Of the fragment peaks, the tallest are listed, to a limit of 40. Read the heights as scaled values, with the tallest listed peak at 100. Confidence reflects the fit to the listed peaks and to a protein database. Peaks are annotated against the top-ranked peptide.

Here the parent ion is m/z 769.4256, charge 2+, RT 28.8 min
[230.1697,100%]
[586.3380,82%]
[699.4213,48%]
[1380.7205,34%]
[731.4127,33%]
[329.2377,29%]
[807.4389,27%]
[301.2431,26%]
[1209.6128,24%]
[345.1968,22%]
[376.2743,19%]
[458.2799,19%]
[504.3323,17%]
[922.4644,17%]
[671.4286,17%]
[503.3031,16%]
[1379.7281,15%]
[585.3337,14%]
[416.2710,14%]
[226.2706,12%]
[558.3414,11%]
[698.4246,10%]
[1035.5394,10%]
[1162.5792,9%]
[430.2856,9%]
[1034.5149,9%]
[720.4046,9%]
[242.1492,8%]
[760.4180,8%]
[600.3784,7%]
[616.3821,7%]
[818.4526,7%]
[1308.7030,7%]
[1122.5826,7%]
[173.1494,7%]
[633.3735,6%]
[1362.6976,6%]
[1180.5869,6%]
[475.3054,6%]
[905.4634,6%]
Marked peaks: 376.2743 is y1 +K[+229.1629], 504.3323 is y2 +Q, 633.3735 is y3 +E, 720.4046 is y4 +S, 807.4389 is y5 +S, 922.4644 is y6 +D, 1035.5394 is y7 +I, 1122.5826 is y8 +S, 1209.6128 is y9 +S, 329.2377 is b1 +[+229.1629]-V, 416.2710 is b2 +S, 503.3031 is b3 +S, 616.3821 is b4 +I, 731.4127 is b5 +D, 818.4526 is b6 +S, 905.4634 is b7 +S, 1034.5149 is b8 +E, 1162.5792 is b9 +Q, 301.2431 is a1, 475.3054 is a3, 760.4180 is precursor-H2O 2+, 230.1697 is tag ion
Proposed sequence: [+229.1629]-VSSIDSSEQK[+229.1629], 0.99
Molecular formula: C59[13C]8H114N14[15N]2O24
Calculated mass: 1536.8401 Da
Cleavages seen: 9 of 9
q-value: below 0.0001
From protein: Rho GTPase-activating protein 12 (ARHGAP12, Q8IWW6)
Residues: 615-624
Taxon: Homo sapiens
Residues whose order the peaks leave open: none

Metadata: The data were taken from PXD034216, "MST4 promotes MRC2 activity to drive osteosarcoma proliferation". Sample organism: Homo sapiens. The sample: strain: SaOS-2; material: osteosarcoma cells; tmt mix: MST4 overexpression and empty vector control, three replicates each. Enzymatic digestion was performed using trypsin. Note that the data were acquired on Orbitrap Fusion with HCD fragmentation.